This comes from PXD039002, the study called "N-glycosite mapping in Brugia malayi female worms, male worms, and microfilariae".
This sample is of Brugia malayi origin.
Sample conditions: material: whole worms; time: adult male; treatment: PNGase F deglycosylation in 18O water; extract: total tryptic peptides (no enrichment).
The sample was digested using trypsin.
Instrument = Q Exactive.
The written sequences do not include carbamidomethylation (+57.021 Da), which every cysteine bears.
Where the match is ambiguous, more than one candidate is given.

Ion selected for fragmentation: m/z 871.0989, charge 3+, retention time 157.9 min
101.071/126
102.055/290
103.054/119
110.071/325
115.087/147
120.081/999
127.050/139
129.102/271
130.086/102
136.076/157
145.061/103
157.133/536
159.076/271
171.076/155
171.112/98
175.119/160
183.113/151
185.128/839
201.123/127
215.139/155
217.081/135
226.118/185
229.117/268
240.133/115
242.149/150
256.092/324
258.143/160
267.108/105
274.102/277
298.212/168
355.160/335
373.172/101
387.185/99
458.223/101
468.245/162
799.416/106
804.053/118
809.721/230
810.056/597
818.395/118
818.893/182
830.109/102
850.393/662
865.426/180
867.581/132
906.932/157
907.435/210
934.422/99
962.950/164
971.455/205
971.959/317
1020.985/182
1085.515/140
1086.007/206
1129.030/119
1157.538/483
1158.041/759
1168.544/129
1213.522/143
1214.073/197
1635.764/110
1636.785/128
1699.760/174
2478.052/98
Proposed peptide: IAIGSEVEIPQELHEAETM(+15.99)LEEK - 90%
Mods: oxidation on M19 | Calculated monoisotopic mass: 2610.2735 Da | Error: +0.5 ppm | Share of listed intensity explained: 66% | From protein: Bm5950, isoform a (Bm5950, A0A0J9XPZ5) | Position in protein: 209-231 | Species: Brugia malayi
What each peak is: imm. Q at 101.071; imm. E at 102.055; imm. H at 110.071; y1-H2O at 129.102; y1-NH3 at 130.086; a2 at 157.133; b2 at 185.128; internal AIG at 242.149; internal GSE-H2O at 256.092; y2-H2O at 258.143; internal GSE at 274.102; b3 at 298.212; internal PQE at 355.160; internal GSEV at 373.172; y3-H2O at 387.185; internal EIPQ at 468.245; b8 at 799.416; y21^3+ at 809.721; y21^3+ iso1 at 810.056; y14-CH4SO^2+ at 818.395; y14-CH4SO^2+ iso1 at 818.893; y14^2+ at 850.393; precursor-NH3^3+ at 865.426; y15^2+ at 906.932; y15^2+ iso1 at 907.435; y16-NH3^2+ at 962.950; y16^2+ at 971.455; y16^2+ iso1 at 971.959; y17^2+ at 1020.985; y18^2+ at 1085.515; y19^2+ at 1129.030; y20^2+ at 1157.538; y20^2+ iso1 at 1158.041; y10-CH4SO at 1168.544; y21^2+ at 1214.073; y14 at 1699.760